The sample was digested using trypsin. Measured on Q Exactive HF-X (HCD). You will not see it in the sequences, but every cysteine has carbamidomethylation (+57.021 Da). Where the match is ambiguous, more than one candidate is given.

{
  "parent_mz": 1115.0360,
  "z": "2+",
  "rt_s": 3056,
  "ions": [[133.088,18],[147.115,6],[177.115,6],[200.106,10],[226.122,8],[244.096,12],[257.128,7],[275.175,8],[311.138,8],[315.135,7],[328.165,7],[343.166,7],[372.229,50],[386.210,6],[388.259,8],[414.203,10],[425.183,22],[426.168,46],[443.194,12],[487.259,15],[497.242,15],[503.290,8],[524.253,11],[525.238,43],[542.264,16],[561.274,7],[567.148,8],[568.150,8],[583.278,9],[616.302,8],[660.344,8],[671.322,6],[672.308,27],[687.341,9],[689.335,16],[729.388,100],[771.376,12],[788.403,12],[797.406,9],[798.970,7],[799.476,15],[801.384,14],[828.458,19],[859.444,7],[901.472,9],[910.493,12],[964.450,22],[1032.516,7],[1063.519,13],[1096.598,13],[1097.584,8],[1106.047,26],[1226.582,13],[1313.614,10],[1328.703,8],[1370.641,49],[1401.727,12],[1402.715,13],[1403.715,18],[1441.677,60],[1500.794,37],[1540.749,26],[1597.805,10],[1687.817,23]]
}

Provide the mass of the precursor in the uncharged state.
2228.057 Da = 2 × (m/z − 1.00728).

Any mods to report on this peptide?
No, none.

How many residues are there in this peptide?
21 residues.

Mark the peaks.
147.115 → y1
275.175 → y2
372.229 → y3
487.259 → y4
616.302 → y5
687.341 → y6
801.384 → y7
964.450 → y8
1063.519 → y9
1226.582 → y10
1313.614 → y11
1370.641 → y12
1441.677 → y13
1540.749 → y14
1687.817 → y15
200.106 → b2
257.128 → b3
328.165 → b4
443.194 → b5
542.264 → b6
689.335 → b7
788.403 → b8
859.444 → b9
311.138 → b4-NH3
425.183 → b5-H2O
426.168 → b5-NH3
524.253 → b6-H2O
525.238 → b6-NH3
671.322 → b7-H2O
672.308 → b7-NH3
771.376 → b8-NH3
226.122 → int PQ
244.096 → int GAD
315.135 → int NAE
343.166 → int GADV

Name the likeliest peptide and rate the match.
- QAGADVFVAGSYVYNAEDPQK (90%)
Further peaks fit a co-eluting peptide: KLDETQSVMQQIVPEDLQK [z=2] - y3 388.259, y4 503.290, y6 729.388, y7 828.458, b8 901.472, b9 1032.516, y11 1328.703, b12 1401.727, b13 1500.794